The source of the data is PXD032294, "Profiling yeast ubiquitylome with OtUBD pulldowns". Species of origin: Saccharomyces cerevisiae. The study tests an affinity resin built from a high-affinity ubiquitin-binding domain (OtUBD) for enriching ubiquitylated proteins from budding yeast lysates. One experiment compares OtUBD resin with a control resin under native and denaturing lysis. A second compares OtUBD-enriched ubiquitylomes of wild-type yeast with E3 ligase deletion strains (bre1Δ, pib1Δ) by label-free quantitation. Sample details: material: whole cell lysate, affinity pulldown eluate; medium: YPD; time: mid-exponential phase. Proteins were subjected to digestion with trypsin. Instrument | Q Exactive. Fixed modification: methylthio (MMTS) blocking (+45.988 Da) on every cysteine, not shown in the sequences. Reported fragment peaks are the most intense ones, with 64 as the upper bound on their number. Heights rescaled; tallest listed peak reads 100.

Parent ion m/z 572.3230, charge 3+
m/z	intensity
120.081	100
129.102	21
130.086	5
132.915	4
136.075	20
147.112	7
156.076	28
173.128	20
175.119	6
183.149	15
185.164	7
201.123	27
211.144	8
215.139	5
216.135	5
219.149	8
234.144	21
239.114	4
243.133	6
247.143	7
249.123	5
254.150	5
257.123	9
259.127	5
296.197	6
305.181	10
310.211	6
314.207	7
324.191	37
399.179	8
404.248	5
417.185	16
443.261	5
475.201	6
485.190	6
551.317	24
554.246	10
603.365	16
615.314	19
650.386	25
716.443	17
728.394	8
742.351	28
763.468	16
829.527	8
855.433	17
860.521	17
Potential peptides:
  FTHLQDLPLVFVASK (99%)
Formula: C82H127N19O21; Precursor error: +1.0 ppm; Cleavages seen: 10 of 14; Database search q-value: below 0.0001; Protein's organism: Saccharomyces cerevisiae
Peak annotations:
120.081	100	imm F
129.102	21	y1-H2O
130.086	5	y1-NH3
132.915	4	?
136.075	20	?
147.112	7	y1
156.076	28	?
173.128	20	?
175.119	6	?
183.149	15	internal-LP-CO
185.164	7	?
201.123	27	?
211.144	8	internal-LP
215.139	5	?
216.135	5	y2-H2O
219.149	8	internal-VF-CO
234.144	21	y2
239.114	4	internal-TH
243.133	6	?
247.143	7	internal-VF
249.123	5	b2
254.150	5	?
257.123	9	?
259.127	5	?
296.197	6	?
305.181	10	y3
310.211	6	internal-PLV
314.207	7	?
324.191	37	?
399.179	8	?
404.248	5	y4
417.185	16	?
443.261	5	?
475.201	6	?
485.190	6	?
551.317	24	y5
554.246	10	?
603.365	16	?
615.314	19	?
650.386	25	y6
716.443	17	?
728.394	8	?
742.351	28	b6
763.468	16	y7
829.527	8	?
855.433	17	b7
860.521	17	y8